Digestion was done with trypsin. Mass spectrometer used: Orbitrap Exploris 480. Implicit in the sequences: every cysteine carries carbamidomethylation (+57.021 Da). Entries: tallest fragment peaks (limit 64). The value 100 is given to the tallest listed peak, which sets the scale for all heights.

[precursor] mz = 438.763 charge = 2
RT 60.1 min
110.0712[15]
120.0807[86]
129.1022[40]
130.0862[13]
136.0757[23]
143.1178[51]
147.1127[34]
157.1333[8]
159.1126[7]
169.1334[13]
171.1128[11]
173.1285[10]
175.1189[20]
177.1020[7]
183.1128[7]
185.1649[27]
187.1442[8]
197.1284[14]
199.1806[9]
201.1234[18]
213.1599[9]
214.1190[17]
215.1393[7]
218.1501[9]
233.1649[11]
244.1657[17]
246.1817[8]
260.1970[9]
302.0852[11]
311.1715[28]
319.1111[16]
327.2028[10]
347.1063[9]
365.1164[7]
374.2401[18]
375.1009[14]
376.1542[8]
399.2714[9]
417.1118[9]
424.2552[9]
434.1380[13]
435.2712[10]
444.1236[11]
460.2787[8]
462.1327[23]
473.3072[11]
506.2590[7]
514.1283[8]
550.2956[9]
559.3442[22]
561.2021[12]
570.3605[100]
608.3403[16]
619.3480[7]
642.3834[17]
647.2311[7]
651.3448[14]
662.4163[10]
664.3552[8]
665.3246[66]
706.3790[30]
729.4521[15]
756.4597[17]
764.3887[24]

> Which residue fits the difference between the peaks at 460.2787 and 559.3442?
Gap of 99.0655 observed, consistent with residue mass 99.0684 for valine (V).

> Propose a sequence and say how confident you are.
FGLVVDVK, confident

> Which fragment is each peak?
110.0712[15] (unassigned)
120.0807[86] (immonium F)
129.1022[40] (y1-H2O)
130.0862[13] (y1-NH3)
136.0757[23] (unassigned)
143.1178[51] (unassigned)
147.1127[34] (y1)
157.1333[8] (unassigned)
159.1126[7] (unassigned)
169.1334[13] (unassigned)
171.1128[11] (unassigned)
173.1285[10] (unassigned)
175.1189[20] (unassigned)
177.1020[7] (a2)
183.1128[7] (unassigned)
185.1649[27] (unassigned)
187.1442[8] (unassigned)
197.1284[14] (unassigned)
199.1806[9] (unassigned)
201.1234[18] (unassigned)
213.1599[9] (unassigned)
214.1190[17] (unassigned)
215.1393[7] (unassigned)
218.1501[9] (unassigned)
233.1649[11] (unassigned)
244.1657[17] (unassigned)
246.1817[8] (y2)
260.1970[9] (unassigned)
302.0852[11] (unassigned)
311.1715[28] (unassigned)
319.1111[16] (unassigned)
327.2028[10] (unassigned)
347.1063[9] (unassigned)
365.1164[7] (unassigned)
374.2401[18] (unassigned)
375.1009[14] (unassigned)
376.1542[8] (unassigned)
399.2714[9] (unassigned)
417.1118[9] (unassigned)
424.2552[9] (unassigned)
434.1380[13] (unassigned)
435.2712[10] (unassigned)
444.1236[11] (unassigned)
460.2787[8] (y4)
462.1327[23] (unassigned)
473.3072[11] (unassigned)
506.2590[7] (unassigned)
514.1283[8] (unassigned)
550.2956[9] (unassigned)
559.3442[22] (y5)
561.2021[12] (unassigned)
570.3605[100] (unassigned)
608.3403[16] (unassigned)
619.3480[7] (unassigned)
642.3834[17] (unassigned)
647.2311[7] (unassigned)
651.3448[14] (unassigned)
662.4163[10] (unassigned)
664.3552[8] (unassigned)
665.3246[66] (unassigned)
706.3790[30] (unassigned)
729.4521[15] (y7)
756.4597[17] (unassigned)
764.3887[24] (unassigned)